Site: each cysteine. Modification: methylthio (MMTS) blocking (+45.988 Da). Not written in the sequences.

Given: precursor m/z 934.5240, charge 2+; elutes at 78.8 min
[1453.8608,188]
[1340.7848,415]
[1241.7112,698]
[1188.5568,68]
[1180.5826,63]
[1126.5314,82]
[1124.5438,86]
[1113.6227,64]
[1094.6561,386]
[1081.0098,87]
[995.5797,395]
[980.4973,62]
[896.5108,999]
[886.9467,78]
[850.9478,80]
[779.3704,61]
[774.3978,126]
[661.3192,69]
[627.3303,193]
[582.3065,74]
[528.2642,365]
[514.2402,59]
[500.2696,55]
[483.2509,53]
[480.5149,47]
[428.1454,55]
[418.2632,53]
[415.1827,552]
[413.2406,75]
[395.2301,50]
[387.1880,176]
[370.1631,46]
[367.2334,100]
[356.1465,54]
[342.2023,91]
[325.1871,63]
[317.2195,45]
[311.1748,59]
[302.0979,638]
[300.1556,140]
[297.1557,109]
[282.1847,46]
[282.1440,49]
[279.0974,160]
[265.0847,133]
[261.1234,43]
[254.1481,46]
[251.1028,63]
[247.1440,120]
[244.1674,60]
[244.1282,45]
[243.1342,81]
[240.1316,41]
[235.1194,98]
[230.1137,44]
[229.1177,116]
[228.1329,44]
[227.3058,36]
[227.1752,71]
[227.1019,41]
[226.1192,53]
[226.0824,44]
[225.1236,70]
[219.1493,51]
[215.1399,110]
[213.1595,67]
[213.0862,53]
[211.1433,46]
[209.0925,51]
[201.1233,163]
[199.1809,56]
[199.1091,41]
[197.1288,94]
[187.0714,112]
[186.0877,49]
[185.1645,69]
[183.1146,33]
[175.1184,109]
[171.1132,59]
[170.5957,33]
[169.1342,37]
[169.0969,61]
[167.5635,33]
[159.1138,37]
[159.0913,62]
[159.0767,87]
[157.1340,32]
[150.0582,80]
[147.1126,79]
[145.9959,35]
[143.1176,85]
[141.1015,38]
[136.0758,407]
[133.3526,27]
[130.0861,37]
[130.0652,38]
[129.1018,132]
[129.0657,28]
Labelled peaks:
- 896.5108: y7
- 1241.7112: y10
- 302.0979: b3
- 415.1827: b4
- 1340.7848: y11
- 995.5797: y8
- 1094.6561: y9
- 528.2642: b5
- 627.3303: b6
- 1453.8608: y12
- 387.1880: a4
- 201.1233: internal-DI-CO
- 300.1556: internal-ADI
- 774.3978: b7
- 247.1440: internal-VF
- 229.1177: internal-DI
- 187.0714: b2
- 175.1184: y1
- 235.1194: internal-PH
- 197.1288: internal-VP
- 342.2023: internal-DIL
- 159.0767: a2
- 413.2406: internal-ADIL
- 227.1752: internal-IL
- 185.1645: internal-LV-CO
- 213.1595: internal-LV
- 199.1809: internal-IL-CO
- 500.2696: a5
- 219.1493: internal-VF-CO
- 169.1342: internal-VP-CO
Top candidate: DADILVFVVPHQFIVR (99%)
Formula: C89H138N22O22; Backbone bonds with an ion: 9 of 15; Measured neutral mass: 1867.033 Da; Order not fixed by the main ion series: D1-A2, P10-V15

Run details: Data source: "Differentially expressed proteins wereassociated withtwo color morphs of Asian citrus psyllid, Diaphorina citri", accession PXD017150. Biological source: Diaphorina citri. Whole psyllids cryoground, TCA/acetone precipitation, urea/TEAB resuspension, DTT reduction, MMTS alkylation, trypsin digestion, MCX SPE cleanup; LC-MS/MS on a Q Exactive. Protein cleavage by trypsin. Instrument | Q Exactive.